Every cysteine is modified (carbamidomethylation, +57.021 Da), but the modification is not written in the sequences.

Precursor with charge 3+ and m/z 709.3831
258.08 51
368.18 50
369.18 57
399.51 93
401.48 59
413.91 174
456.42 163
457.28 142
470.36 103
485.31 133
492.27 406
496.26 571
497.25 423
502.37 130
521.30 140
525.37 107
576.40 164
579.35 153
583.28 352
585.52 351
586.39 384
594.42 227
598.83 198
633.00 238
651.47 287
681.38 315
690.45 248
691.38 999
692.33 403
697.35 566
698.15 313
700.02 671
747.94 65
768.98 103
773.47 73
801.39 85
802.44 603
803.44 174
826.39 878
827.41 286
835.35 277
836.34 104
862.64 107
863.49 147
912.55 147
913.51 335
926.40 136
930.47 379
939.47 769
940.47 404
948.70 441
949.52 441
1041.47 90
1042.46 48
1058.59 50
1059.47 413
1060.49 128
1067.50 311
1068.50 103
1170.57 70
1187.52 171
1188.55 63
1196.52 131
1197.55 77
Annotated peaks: 826.39 [b6]; 939.47 [b7]; 802.44 [y7]; 697.35 [b11-H2O++ or y6-H2O]; 1059.47 [y9]; 940.47 [b7 13C]; 586.39 [y5]; 930.47 [y8]; 1067.50 [b8]; 827.41 [b6 13C]; 594.42 [y10++]; 598.83 [b9++]; 413.91 [b6++]; 803.44 [y7 13C]; 1187.52 [y10]; 521.30 [y9-H2O++]; 485.31 [y4]; 1196.52 [b9]; 1060.49 [y9 13C]; 525.37 [b8-H2O++]; 470.36 [b7++]; 1068.50 [b8 13C]; 1041.47 [y9-H2O]; 1197.55 [b9 13C]; 1170.57 [y10-NH3]; 1188.55 [y10 13C]
Call: NR(+6.02)YSWLLQEQSETATK(+4.03)R(+6.02)
Certainty: 0.99
Competing matches: -
PTMs: a heavy SILAC label on R2, a SILAC label on K16 and a heavy SILAC label on R17 | Precursor error: +0.8 ppm | Explained intensity: 44% | Taxon: Homo sapiens

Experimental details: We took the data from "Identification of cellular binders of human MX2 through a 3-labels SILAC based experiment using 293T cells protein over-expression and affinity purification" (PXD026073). The sample analysed here came from Homo sapiens. Sample conditions: strain: 293T; material: cell lysate; extract: streptavidin affinity purification. Proteins were cut into peptides with trypsin. Acquired on LTQ Orbitrap Velos. Fragment m/z values are accurate only to about 0.5.